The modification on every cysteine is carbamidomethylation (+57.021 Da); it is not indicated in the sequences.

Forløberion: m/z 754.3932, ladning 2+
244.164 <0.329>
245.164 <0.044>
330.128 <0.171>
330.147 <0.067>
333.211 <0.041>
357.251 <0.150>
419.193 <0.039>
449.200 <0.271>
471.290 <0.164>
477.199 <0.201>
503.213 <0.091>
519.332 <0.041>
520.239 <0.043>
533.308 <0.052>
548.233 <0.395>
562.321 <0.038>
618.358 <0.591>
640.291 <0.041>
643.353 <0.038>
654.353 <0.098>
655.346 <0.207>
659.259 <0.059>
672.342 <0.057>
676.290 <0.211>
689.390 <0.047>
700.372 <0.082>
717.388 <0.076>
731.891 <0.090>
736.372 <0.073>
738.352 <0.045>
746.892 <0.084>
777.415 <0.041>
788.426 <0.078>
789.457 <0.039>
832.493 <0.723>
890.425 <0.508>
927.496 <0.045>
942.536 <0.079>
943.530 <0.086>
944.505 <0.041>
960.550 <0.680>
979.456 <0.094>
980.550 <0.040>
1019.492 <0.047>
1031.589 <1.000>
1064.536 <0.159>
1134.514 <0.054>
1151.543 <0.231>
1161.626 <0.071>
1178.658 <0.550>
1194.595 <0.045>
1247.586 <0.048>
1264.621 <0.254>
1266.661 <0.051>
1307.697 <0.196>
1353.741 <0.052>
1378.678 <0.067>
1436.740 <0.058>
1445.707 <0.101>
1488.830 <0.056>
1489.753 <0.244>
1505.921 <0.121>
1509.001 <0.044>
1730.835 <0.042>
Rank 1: AEEFAQK[+86.0368]FNIPK
Conf.: fairly high, 90%
Modifications: hydroxyisobutyrylation on K7; Elemental formula: C70H106N16O21; Mass error: +0.0 ppm; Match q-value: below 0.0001; Protein: Trans-1,2-dihydrobenzene-1,2-diol dehydrogenase (Dhdh, Q9DBB8); Protein positions: 42-53; Taxon: Mus musculus; Precursor neutral mass: 1506.772 Da
Explained peaks: 1031.589 is y8; 832.493 is y6; 960.550 is y7; 618.358 is y5; 1178.658 is y9; 890.425 is b7; 548.233 is b5; 244.164 is y2; 449.200 is a4; 1264.621 is b10; 1151.543 is b9; 676.290 is b6; 477.199 is b4; 1307.697 is y10; 330.128 is b3; 471.290 is y4; 357.251 is y3; 654.353 is y10++; 943.530 is y7-NH3; 1161.626 is y9-NH3; 659.259 is b6-NH3; 1436.740 is y11; 672.342 is b11-H2O++; 1134.514 is b9-NH3; 1247.586 is b10-NH3; 1019.492 is b8-H2O; 520.239 is a5

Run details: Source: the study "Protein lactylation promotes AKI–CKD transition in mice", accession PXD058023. The sample was taken from Mus musculus. Kidney tissue ground in liquid nitrogen and lysed in 8 M urea with deacetylase inhibitors (NAM, TSA). Proteins reduced with DTT, alkylated with iodoacetamide and digested with trypsin. Lactyl-lysine peptides enriched, analysed by LC-MS/MS on a timsTOF Pro. Recorded for this sample: material: kidney. The protein sample was treated with trypsin for digestion. Instrument: timsTOF Pro. Multiply charged fragments may be listed at their singly charged m/z, since the data were charge-deconvoluted.